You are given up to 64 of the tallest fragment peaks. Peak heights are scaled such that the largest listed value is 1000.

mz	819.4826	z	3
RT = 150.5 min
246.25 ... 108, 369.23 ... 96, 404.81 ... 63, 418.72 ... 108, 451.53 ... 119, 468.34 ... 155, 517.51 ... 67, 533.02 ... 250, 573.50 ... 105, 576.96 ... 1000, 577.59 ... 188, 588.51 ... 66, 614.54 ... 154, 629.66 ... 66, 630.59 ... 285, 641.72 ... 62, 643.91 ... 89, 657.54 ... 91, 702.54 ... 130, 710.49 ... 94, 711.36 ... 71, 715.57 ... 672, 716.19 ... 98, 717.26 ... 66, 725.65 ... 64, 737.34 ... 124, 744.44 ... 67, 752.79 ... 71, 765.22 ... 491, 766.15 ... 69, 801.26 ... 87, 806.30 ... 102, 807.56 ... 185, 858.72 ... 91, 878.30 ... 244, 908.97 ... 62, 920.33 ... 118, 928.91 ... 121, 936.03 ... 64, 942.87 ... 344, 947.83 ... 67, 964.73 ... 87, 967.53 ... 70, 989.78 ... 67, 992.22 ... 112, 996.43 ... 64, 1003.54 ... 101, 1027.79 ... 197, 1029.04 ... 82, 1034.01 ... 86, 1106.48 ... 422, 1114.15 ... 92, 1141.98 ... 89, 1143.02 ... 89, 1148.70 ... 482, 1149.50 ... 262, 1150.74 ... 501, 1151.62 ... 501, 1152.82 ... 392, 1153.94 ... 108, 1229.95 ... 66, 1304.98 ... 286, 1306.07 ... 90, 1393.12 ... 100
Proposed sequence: (tmtpro)-K(tmtpro)VVEYSDVILEVLDAR, 0.99
Modifications: a TMTpro tag on the N-terminus and a TMTpro tag on K1
Calculated monoisotopic mass: 2455.4183 Da
Precursor error: +3.1 ppm
Bond coverage: 11 of 15
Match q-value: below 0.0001
Measured neutral mass: 2455.426 Da
Peak annotations:
| m/z | ion |
|---|---|
| 246.25 | y2 |
| 468.34 | b3 2+ |
| 533.02 | b4 2+ |
| 573.50 | y5 |
| 614.54 | b5 2+ |
| 702.54 | y6 |
| 715.57 | b7 2+ |
| 765.22 | b8 2+ |
| 878.30 | b10 2+ |
| 928.91 | y8 |
| 936.03 | b3 |
| 942.87 | b11 2+ |
| 992.22 | b12 2+ |
| 1027.79 | y9 |
| 1106.48 | b14 2+ |
| 1141.98 | b15 2+ |
| 1143.02 | y10 |
| 1229.95 | y11 |
| 1393.12 | y12 |

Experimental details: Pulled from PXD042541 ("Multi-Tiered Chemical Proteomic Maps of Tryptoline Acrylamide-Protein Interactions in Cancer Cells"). Source organism: Homo sapiens. Human cancer cells treated with alkynylated stereoprobes; labelled proteins enriched and analysed by multiplexed chemoproteomic LC-MS/MS on Orbitrap Fusion/Eclipse. Conditions of this sample: strain: Ramos; material: cells. The protein sample was treated with trypsin for digestion. Fragmentation was done with CID. The fragment scans are low resolution (about ±0.5 m/z).